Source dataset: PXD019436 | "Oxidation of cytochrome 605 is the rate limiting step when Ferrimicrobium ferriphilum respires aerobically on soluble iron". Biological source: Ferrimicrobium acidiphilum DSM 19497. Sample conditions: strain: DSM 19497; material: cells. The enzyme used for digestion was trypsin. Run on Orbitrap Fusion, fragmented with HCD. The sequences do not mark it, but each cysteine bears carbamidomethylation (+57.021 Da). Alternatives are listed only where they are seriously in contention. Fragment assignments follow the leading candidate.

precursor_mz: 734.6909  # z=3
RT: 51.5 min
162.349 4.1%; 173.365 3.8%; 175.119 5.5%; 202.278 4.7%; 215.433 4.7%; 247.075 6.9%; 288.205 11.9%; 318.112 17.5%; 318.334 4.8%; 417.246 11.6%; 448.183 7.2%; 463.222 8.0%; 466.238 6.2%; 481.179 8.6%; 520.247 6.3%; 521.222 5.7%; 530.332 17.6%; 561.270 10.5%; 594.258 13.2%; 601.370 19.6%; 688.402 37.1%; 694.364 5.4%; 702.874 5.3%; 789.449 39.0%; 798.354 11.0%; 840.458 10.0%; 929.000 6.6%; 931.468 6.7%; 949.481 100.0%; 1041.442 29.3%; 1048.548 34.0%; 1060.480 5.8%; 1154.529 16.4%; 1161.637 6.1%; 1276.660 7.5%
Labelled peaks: 175.119 (y1 +R) | 288.205 (y2 +L) | 417.246 (y3 +E) | 530.332 (y4 +L) | 601.370 (y5 +A) | 688.402 (y6 +S) | 789.449 (y7 +T) | 949.481 (y8 +C) | 1048.548 (y9 +V) | 1161.637 (y10 +L) | 1276.660 (y11 +D) | 702.874 (y12^2 +Q) | 247.075 (b2 +MD) | 318.112 (b3 +A) | 481.179 (b4 +Y) | 594.258 (b5 +L) | 798.354 (b7 +GF) | 1041.442 (b9 +QD) | 1154.529 (b10 +L) | 931.468 (y8-18) | 466.238 (y8-18^2) | 448.183 (int(GFQD)) | 463.222 (int(DAYL))
Proposed peptides:
1. MDAYLGFQDLVCTSALELR: 0.99
Modifications: only the fixed ones; Calculated mass: 2201.0497 Da; Precursor mass error: +0.5 ppm; Matched intensity: 85%; Bond coverage: 16 of 18; Protein: NAD-specific glutamate dehydrogenase (gdhB, A0A0D8FYP6); Position in protein: 1368-1386; Protein's organism: Ferrimicrobium acidiphilum; Measured neutral mass: 2201.051 Da; Stretches of unproven order: M1-D2, G6-F7